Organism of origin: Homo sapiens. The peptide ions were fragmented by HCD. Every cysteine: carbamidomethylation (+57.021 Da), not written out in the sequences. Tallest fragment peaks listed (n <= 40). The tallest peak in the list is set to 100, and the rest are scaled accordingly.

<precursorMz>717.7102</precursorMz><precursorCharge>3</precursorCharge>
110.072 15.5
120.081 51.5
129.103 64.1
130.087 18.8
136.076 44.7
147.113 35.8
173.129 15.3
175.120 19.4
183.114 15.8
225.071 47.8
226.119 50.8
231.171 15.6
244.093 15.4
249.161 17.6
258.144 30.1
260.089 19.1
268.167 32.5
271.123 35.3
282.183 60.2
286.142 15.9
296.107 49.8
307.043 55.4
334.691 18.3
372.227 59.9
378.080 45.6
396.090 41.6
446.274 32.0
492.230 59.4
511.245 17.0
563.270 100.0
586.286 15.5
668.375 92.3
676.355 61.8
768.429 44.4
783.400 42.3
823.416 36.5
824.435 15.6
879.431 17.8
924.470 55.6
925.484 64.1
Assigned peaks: 563.270 [y5], 129.103 [y1-H2O], 925.484 [b7-NH3], 676.355 [y6], 492.230 [y4], 924.470 [y8], 120.081 [imm F], 823.416 [y7], 147.113 [y1], 258.144 [y2-H2O], 130.087 [y1-NH3]
Suggested sequence: (ac)-RTVARRCTALTFIASEEK (90%)
Mods: acetylation on the N-terminus
Molecular formula: C91H155N29O29S
Theoretical neutral mass: 2150.1266 Da
Mass error: -8.3 ppm
Protein: tRNA (guanine-N(7)-)-methyltransferase non-catalytic subunit WDR4 (WDR4, P57081)
Taxon: Homo sapiens
Observed mass: 2150.109 Da
Order not shown by the fragments: R1-L10, S15-E17